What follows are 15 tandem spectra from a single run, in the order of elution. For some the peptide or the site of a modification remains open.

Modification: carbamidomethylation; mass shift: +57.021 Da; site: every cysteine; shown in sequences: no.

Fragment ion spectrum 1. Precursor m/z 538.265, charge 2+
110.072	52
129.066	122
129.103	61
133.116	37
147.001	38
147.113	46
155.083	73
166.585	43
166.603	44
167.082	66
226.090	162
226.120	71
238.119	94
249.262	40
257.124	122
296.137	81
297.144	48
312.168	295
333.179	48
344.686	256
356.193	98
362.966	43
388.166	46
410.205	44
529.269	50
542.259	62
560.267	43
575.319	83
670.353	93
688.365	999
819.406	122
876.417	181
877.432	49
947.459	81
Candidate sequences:
1. GAAGMP[+15.9949]GGKGEK 90%
PTMs: oxidation on P6; Explained intensity: 65%; Bond coverage: 7 of 11; Taxon: Pogona vitticeps; Measured neutral mass: 1074.515 Da
Assignments:
b2 129.066
y1-18 129.103
y1 147.113
b4 257.124
y3 333.179
y7^2 344.686
int P[+15.9949]GGK 356.193
b5 388.166
y8^2 410.205
int P[+15.9949]GGKGE 542.259
y6 575.319
y7-18 670.353
y7 688.365
y8 819.406
y9 876.417
y10 947.459

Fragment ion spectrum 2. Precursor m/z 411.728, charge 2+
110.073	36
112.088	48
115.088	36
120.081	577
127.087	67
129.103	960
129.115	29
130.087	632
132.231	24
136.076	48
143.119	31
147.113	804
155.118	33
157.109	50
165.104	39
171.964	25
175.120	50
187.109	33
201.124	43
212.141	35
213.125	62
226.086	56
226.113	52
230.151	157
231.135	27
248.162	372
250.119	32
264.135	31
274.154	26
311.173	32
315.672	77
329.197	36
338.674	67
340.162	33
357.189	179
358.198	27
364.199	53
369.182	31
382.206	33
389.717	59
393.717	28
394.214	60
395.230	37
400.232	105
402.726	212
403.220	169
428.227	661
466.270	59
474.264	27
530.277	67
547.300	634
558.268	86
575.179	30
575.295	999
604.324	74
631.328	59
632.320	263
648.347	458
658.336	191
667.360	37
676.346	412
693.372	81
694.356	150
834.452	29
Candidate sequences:
1. RAEAFTK 65%
2. something unlisted 35%
Measured neutral mass: 821.441 Da
Assignments:
immonium R-17 112.088
immonium F 120.081
y1-18 129.103
a1 129.115
y1-17 130.087
y1 147.113
y2-18 230.151
y2-17 231.135
y2 248.162
a3 329.197
b6^2 338.674
b3-17 340.162
b3 357.189
y3 395.230
a4 400.232
parent-18^2 402.726
parent-17^2 403.220
b4 428.227
y4 466.270
a5 547.300
b5-17 558.268
b5 575.295
a6 648.347
b6-18 658.336
b6 676.346

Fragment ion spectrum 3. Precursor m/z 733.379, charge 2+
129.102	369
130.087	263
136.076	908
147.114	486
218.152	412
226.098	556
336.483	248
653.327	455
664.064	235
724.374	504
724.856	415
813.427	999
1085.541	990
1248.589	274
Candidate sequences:
1. TAQRLQDTGNYAK 90%
PTMs: none; Explained intensity: 76%; Bond coverage: 4 of 12; Taxon: Pogona vitticeps; Measured neutral mass: 1464.743 Da
Assignments:
y1-18 129.102
y1-17 130.087
immonium Y 136.076
y1 147.114
y2 218.152
y6 653.327
parent-18^2 724.374
b7 813.427
b10 1085.541

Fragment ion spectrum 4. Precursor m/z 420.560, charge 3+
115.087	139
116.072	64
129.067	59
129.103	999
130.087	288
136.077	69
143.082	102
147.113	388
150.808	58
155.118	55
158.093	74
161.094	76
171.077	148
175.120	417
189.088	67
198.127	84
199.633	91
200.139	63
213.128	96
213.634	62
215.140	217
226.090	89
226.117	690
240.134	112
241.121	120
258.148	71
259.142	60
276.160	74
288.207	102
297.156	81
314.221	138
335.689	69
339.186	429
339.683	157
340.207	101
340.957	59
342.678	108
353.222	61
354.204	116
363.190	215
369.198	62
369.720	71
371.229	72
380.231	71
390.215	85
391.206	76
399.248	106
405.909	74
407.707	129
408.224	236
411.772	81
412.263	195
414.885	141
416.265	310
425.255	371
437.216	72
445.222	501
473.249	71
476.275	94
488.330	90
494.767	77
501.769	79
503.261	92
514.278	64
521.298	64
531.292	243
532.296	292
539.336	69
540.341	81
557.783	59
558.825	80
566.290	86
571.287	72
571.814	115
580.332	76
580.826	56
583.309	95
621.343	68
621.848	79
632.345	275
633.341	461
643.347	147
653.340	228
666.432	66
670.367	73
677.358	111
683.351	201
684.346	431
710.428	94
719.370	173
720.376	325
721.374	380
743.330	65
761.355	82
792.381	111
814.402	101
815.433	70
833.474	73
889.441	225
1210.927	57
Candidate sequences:
1. KELPDGRWMK 95%
PTMs: none; Explained intensity: 27%; Bond coverage: 6 of 9; Taxon: Pogona vitticeps; Measured neutral mass: 1258.658 Da
Assignments:
y1-18 129.103
y1-17 130.087
y1 147.113
b2-18 240.134
b2-17 241.121
b2 258.148
y5^2 339.186
b3-18 353.222
b3-17 354.204
b3 371.229
parent-17^3 414.885
y7^2 445.222
y8^2 501.769
y9^2 566.290
b5 583.309
y5 677.358
int PDGRWM 743.330
y6 792.381
y7 889.441
Likely also present: KAPQLSTDQLR, 3+, precursor 419.57. Ions: y1 175.120, b2 200.139, y2 288.207, y3 416.265, b4 425.255, y4 531.292, y6 719.370

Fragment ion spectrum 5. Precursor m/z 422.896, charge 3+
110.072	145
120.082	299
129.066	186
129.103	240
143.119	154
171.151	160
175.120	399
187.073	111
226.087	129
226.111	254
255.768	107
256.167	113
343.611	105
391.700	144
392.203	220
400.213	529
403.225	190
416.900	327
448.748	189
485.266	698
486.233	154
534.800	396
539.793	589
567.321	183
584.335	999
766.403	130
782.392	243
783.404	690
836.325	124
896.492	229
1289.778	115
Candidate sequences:
1. AGELISETKYR 90%
PTMs: none; Explained intensity: 25%; Bond coverage: 5 of 10; Measured neutral mass: 1265.666 Da
Assignments:
b2 129.066
y1 175.120
y6^2 392.203
y7^2 448.748
y4 567.321
y6 783.404
y7 896.492

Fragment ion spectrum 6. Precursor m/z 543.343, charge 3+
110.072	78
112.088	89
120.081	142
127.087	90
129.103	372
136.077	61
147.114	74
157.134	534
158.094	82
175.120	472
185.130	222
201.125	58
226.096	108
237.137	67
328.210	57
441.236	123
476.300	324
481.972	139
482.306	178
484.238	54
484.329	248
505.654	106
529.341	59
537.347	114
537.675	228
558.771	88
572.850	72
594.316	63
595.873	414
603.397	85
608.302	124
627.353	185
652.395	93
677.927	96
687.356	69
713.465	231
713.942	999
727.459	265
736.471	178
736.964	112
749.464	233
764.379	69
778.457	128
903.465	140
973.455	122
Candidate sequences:
1. IAPRPVSGPIRPIVR 75%
2. something unlisted 25%
Measured neutral mass: 1627.007 Da
Assignments:
immonium R-17 112.088
a2 157.134
y1-17 158.094
y1 175.120
b2 185.130
y13^3 481.972
y13^3 iso1 482.306
y4 484.329
y14^3 505.654
parent-18^3 537.347
parent-17^3 537.675
b11^2 572.850
y11^2 595.873
b13^2 677.927
y13-17^2 713.942
b14^2 727.459
y6-17 736.471
y14-17^2 749.464
b8 778.457

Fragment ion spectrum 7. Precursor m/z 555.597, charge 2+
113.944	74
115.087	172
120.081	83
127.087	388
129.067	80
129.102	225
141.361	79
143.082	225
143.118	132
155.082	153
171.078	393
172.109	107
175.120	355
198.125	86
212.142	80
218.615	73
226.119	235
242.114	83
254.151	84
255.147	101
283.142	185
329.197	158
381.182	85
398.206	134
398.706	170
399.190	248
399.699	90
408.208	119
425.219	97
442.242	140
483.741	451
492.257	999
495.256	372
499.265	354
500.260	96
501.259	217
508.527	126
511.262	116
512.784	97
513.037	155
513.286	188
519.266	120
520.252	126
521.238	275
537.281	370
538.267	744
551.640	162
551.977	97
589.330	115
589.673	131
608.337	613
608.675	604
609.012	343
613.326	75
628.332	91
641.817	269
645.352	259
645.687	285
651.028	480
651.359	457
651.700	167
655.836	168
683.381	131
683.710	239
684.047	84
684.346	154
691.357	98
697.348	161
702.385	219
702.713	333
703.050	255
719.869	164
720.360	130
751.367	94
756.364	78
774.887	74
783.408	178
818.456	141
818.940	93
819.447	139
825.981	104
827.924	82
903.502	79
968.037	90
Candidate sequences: no peptide assigned
Measured neutral mass: 1109.179 Da

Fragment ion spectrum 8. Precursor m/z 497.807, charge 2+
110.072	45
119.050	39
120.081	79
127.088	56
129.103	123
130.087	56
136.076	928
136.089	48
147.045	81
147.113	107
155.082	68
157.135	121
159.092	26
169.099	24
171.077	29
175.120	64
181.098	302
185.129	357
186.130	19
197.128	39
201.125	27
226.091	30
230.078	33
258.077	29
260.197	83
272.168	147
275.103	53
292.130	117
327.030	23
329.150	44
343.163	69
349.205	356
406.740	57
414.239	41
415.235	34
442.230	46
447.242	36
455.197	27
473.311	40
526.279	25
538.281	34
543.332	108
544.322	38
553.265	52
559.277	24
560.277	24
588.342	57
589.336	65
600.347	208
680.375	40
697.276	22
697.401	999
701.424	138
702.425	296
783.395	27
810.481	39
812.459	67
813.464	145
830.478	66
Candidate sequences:
1. IAIPGPVTAR 80%
2. something unlisted 20%
Measured neutral mass: 993.599 Da
Assignments:
a2 157.135
y1 175.120
b2 185.129
y5^2 272.168
y7^2 349.205
y5 543.332
y6 600.347
y7-17 680.375
y7 697.401
y8 810.481

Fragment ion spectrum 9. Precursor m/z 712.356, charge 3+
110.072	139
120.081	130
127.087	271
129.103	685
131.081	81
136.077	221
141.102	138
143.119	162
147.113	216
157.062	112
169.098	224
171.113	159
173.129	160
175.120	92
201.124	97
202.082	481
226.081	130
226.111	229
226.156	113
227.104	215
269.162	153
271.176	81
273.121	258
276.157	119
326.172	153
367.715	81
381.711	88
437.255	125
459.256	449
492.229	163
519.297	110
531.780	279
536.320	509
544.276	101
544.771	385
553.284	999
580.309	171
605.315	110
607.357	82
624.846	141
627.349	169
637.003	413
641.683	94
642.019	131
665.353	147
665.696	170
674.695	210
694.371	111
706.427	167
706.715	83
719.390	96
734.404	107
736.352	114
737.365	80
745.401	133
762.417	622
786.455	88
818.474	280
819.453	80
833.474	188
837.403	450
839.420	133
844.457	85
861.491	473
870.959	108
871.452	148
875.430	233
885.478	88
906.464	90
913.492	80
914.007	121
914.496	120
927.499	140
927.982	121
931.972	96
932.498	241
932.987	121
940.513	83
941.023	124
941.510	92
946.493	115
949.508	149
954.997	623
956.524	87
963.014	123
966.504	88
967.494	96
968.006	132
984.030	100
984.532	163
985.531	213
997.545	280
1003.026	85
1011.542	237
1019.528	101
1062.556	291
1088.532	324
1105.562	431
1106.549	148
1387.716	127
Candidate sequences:
1. SNALDMENFKAELNVPGGTK 90%
PTMs: none; Explained intensity: 16%; Bond coverage: 7 of 19; Measured neutral mass: 2134.046 Da
Assignments:
immonium F 120.081
y1-18 129.103
y1 147.113
b2 202.082
b3 273.121
y5 459.256
y16^2 875.430
y9 914.496
y17^2 931.972
y18^2 967.494
y10 985.531

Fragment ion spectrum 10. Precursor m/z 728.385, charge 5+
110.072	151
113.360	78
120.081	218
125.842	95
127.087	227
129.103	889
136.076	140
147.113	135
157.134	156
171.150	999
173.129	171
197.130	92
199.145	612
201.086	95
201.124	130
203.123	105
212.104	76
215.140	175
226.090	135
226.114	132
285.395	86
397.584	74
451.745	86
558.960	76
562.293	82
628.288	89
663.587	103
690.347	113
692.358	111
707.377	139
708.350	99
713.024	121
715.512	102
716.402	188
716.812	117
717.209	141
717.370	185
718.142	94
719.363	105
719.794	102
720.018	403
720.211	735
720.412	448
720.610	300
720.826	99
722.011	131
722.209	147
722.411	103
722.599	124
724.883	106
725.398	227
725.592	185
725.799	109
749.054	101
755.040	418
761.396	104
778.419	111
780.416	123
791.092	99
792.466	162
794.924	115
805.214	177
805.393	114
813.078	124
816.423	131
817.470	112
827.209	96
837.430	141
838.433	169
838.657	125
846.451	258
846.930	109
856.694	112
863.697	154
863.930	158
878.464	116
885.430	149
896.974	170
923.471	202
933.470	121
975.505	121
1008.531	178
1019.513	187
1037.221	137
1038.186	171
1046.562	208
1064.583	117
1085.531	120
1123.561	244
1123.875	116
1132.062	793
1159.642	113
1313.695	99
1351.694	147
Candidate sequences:
1. VVAGTTPLTHALTIPEDEVKDVDLDSEFEQLKK 90%
PTMs: none; Explained intensity: 36%; Bond coverage: 10 of 32; Taxon: Pogona vitticeps; Measured neutral mass: 3636.889 Da
Assignments:
immonium H 110.072
immonium F 120.081
y1-18 129.103
y1 147.113
a2 171.150
b2 199.145
y9^2 562.293
y12-17^2 717.370
y19^3 755.040
y6 792.466
y14-18^2 838.433
y15^2 896.974
b18^2 923.471
y24^3 933.470
y8 1008.531
y27^3 1037.221
y9 1123.561
y19^2 1132.062
y11 1351.694

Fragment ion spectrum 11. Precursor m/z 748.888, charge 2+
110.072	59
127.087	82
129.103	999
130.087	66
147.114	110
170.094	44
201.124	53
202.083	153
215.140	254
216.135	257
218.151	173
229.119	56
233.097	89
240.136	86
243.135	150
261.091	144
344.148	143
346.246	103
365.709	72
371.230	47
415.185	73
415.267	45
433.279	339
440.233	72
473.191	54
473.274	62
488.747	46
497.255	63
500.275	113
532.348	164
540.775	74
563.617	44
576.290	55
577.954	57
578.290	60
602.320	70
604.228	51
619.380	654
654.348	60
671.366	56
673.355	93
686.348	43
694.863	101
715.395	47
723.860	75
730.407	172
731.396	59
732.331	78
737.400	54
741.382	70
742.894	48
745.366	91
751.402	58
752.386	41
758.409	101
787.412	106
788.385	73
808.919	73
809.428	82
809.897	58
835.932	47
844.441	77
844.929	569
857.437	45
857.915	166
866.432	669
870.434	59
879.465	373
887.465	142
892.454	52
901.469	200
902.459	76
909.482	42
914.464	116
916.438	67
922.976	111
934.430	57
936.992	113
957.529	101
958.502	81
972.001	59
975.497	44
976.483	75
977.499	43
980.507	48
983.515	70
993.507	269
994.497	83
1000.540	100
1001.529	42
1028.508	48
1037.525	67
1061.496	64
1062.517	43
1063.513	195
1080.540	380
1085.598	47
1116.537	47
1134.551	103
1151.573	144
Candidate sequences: no reliable match
Measured neutral mass: 1495.761 Da

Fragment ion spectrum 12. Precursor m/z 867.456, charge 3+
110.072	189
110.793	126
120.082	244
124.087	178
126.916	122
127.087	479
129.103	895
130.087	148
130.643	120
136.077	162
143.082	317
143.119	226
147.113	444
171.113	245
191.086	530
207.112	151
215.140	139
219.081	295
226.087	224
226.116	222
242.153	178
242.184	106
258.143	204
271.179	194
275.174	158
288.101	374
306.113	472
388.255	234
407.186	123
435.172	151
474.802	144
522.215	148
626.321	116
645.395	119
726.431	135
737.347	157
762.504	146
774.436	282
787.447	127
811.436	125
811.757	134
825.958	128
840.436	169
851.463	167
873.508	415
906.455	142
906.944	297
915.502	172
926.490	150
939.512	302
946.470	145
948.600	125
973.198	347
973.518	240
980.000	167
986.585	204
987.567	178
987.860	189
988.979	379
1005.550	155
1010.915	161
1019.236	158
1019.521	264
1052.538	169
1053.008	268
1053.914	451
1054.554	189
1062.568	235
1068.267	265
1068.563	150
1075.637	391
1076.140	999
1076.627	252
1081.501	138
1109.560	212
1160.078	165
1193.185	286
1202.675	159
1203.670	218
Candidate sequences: none found
Measured neutral mass: 2599.346 Da

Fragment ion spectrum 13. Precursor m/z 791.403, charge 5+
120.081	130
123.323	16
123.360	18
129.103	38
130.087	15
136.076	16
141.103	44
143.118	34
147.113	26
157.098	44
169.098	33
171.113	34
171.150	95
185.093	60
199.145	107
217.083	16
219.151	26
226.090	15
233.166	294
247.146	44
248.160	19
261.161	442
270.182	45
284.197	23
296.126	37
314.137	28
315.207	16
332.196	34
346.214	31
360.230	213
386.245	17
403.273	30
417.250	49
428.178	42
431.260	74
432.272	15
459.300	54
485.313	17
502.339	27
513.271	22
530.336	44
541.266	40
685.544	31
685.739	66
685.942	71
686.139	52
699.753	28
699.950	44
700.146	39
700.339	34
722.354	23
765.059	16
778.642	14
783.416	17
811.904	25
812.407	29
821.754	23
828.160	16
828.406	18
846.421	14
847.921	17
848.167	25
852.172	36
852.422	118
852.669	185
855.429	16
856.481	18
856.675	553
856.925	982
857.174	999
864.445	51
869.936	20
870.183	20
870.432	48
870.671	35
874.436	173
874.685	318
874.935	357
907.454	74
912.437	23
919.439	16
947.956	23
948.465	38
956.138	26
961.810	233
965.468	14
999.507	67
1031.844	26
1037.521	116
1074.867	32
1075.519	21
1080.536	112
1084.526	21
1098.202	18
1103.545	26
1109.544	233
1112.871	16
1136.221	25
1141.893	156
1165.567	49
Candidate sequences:
1. LFVVAPSENIYEQGLREIANSPHELYRNNYSTTK 99%
PTMs: none; Explained intensity: 35%; Bond coverage: 19 of 33; Taxon: Pogona vitticeps; Measured neutral mass: 3951.979 Da
Assignments:
immonium F 120.081
y1-18 129.103
y1-17 130.087
immonium Y 136.076
y1 147.113
a2 233.166
y2 248.160
b2 261.161
int VVA 270.182
int PSE-18 296.126
int PSE 314.137
int FVV 346.214
b3 360.230
int FVVA 417.250
int PSEN 428.178
b4 459.300
a5 502.339
b5 530.336
int PSENI 541.266
y19^3 765.059
y13^2 811.904
y13^2 iso1 812.407
y21^3 821.754
y14-18^2 846.421
y14^2 855.429
y22^3 864.445
y23^3 907.454
y15^2 912.437
y16^2 947.956
y16^2 iso1 948.465
y24^3 961.810
y25^3 999.507
y26^3 1037.521
y27^3 1080.536
y28^3 1109.544
y29^3 1141.893
y30^3 1165.567

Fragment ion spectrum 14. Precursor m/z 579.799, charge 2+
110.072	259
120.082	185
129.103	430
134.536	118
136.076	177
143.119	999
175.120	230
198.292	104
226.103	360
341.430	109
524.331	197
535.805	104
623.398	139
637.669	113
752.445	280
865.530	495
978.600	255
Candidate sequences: not identified
Measured neutral mass: 1157.583 Da

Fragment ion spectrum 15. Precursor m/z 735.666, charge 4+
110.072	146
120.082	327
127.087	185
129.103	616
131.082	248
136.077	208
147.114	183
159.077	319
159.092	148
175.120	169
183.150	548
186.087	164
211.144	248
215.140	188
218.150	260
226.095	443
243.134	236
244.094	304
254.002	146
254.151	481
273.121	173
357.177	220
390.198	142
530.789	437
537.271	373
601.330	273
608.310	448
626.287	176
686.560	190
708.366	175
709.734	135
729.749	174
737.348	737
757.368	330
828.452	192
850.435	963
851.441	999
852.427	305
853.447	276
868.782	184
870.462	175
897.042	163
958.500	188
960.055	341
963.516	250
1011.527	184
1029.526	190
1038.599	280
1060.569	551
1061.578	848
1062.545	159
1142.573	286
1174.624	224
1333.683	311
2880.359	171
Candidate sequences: no reliable match
Measured neutral mass: 2938.635 Da

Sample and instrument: Species listed for the study: Anolis carolinensis and Pogona vitticeps. Conditions of this sample: material: back skin. For digestion, trypsin was used. Fragment spectra were generated by HCD and measured on Orbitrap Exploris 480.